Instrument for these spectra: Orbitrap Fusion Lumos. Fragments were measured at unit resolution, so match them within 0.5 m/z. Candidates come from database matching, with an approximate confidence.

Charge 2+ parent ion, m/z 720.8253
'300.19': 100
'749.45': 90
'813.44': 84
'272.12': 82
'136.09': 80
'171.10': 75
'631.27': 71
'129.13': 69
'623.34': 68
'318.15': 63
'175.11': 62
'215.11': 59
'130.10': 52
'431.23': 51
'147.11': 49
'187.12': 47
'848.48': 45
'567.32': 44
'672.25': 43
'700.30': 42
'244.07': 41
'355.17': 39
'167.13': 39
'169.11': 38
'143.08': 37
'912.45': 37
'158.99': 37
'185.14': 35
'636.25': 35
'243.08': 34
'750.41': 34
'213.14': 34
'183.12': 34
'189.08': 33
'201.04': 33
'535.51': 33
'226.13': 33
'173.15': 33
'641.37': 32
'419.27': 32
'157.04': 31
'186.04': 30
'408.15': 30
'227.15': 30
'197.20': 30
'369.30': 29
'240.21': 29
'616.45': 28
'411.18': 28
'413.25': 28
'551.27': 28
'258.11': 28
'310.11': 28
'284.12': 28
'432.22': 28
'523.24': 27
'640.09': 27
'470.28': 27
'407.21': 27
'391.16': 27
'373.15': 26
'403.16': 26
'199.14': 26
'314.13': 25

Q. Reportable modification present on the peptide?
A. Yes. On the peptide: phosphorylation on S7 and oxidation on M10.

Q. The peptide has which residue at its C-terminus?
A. Arginine, symbol R.

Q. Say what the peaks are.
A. 175.11: y_1 +R | 272.12: y_2 +P | 419.27: y_3 +M(ox) | 631.27: y_5 +PD | 189.08: b_2 +ST | 318.15: b_3 +E | 431.23: b_4 +L | 700.30: y_6-H3PO4 | 813.44: y_7-H3PO4 | 407.21: y_7-H3PO4++ | 912.45: y_8-H3PO4 | 171.10: b_2-H2O | 413.25: b_4-H2O | 403.16: a_4 | 672.25: precursor-H3PO4++

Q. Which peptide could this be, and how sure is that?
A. {"STELVLS(ph)PDM(ox)PR": 0.99}

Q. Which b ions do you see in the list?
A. b2, b3 and b4.

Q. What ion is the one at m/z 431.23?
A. m/z 431.23 is identified as b_4, representing the first 4 residues (STEL), charge 1+.